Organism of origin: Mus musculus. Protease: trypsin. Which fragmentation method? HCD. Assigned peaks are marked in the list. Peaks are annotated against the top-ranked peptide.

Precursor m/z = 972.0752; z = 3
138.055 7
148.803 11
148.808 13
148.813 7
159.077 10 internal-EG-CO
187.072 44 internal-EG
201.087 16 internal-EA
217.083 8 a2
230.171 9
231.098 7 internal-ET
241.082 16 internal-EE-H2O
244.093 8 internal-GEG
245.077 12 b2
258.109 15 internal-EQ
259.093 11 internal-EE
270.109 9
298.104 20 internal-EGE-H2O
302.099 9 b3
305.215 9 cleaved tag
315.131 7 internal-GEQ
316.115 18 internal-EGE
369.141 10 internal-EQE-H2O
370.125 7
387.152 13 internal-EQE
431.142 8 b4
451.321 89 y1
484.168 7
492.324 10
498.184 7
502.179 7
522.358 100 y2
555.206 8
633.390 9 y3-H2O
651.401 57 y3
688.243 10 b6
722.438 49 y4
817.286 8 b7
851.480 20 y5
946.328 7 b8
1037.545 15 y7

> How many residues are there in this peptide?
Its length is 24 residues.

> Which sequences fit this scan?
DEGEQEEEEGETEAEGEGEEAEAK[TMTpro]
Probability: 99%